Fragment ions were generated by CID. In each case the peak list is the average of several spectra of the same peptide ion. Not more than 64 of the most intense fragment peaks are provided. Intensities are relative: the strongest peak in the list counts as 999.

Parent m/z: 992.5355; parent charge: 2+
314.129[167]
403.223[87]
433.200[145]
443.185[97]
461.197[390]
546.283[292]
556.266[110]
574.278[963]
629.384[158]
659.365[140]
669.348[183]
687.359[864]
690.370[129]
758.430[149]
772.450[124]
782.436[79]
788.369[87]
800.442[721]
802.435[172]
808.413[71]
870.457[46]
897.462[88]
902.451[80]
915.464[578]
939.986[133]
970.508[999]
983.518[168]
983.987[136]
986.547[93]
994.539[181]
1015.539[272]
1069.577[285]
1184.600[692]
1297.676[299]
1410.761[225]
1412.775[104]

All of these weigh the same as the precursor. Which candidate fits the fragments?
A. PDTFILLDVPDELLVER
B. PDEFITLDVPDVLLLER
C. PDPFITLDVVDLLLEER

A

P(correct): 0.99
Fragment assignments: y3 at 403.223; y5 at 629.384; y6 at 758.430; y8 at 970.508; y9 at 1069.577; y10 at 1184.600; y11 at 1297.676; y12 at 1410.761; b3 at 314.129; b4 at 461.197; b5 at 574.278; b6 at 687.359; b7 at 800.442; b8 at 915.464; b4-H2O at 443.185; b5-H2O at 556.266; b6-H2O at 669.348; b7-H2O at 782.436; b8-H2O at 897.462; a4 at 433.200; a5 at 546.283; a6 at 659.365; a7 at 772.450; prec-H2O 2+ at 983.518